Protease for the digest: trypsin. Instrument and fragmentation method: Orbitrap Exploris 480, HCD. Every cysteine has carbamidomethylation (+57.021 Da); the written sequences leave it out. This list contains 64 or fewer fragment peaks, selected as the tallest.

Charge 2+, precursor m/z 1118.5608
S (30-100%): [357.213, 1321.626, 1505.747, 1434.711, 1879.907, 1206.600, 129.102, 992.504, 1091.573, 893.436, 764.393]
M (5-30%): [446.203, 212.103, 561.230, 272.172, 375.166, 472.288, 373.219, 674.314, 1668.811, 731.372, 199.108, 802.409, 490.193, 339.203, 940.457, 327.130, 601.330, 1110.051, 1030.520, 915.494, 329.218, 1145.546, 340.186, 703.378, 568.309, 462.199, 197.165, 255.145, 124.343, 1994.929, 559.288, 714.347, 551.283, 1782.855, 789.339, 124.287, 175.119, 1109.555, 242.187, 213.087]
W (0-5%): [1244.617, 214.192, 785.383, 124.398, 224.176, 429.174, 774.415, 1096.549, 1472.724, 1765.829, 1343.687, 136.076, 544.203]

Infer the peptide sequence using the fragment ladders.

The precursor at m/z 1118.5608 with charge 2+ has a neutral mass of 2235.107 Da.

The y series is read from the C-terminus and starts from water plus a proton (19.018):
y1 175.119: +156.101 = R
y2 272.172: +97.053 = P
y3 373.219: +101.047 = T
y4 472.288: +99.069 = V
y5 601.330: +129.042 = E
y6 764.393: +163.063 = Y
y7 893.436: +129.043 = E
y8 992.504: +99.068 = V
y9 1091.573: +99.069 = V
y10 1206.600: +115.027 = D
y11 1321.626: +115.026 = D
y12 1434.711: +113.085 = L/I
y13 1505.747: +71.036 = A
y14 1668.811: +163.064 = Y
y15 1782.855: +114.044 = N
y16 1879.907: +97.052 = P
y17 1994.929: +115.022 = D
Difference between MH+ and the last y ion: 241.19 = a gap consistent with K + L/I

b ladder as read from the N-terminus, with a proton (1.007) as the base:
b2 242.187: +241.180 = a gap consistent with K + L/I
b3 357.213: +115.026 = D
b5 568.309: +211.096 = a gap consistent with N + P
b6 731.372: +163.063 = Y
b7 802.409: +71.037 = A
b8 915.494: +113.085 = L/I
b9 1030.520: +115.026 = D
b10 1145.546: +115.026 = D
b11 1244.617: +99.071 = V
b12 1343.687: +99.070 = V
b13 1472.724: +129.037 = E

Sequence with mass gaps: [gap 241.180]DPNYALDDVVEYEVTPR. Read L as L or I.

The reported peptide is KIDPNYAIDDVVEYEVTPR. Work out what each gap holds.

241.180 = KI (calculated 241.179)
Total: 2235.106 Da calculated, 2235.107 Da from the precursor.

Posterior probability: 99%
Peak assignments: 175.119 y1, 272.172 y2, 373.219 y3, 472.288 y4, 601.330 y5, 764.393 y6, 893.436 y7, 992.504 y8, 1091.573 y9, 1206.600 y10, 1321.626 y11, 1434.711 y12, 1505.747 y13, 1668.811 y14, 1782.855 y15, 1879.907 y16, 940.457 y16²⁺, 1994.929 y17, 242.187 b2, 357.213 b3, 568.309 b5, 731.372 b6, 802.409 b7, 915.494 b8, 1030.520 b9, 1145.546 b10, 1244.617 b11, 1343.687 b12, 1472.724 b13, 255.145 y2-NH3, 1765.829 y15-NH3, 224.176 b2-H2O, 339.203 b3-H2O, 340.186 b3-NH3, 551.283 b5-NH3, 714.347 b6-NH3, 785.383 b7-NH3, 214.192 a2, 329.218 a3, 703.378 a6, 774.415 a7, 1109.555 parent-H2O²⁺, 1110.051 parent-NH3²⁺, 199.108 int. TP, 212.103 int. PN, 213.087 int. DP, 327.130 int. DPN, 375.166 int. PNY, 446.203 int. PNYA, 490.193 int. DPNY, 559.288 int. PNYAI, 674.314 int. PNYAID, 136.076 Imm-Y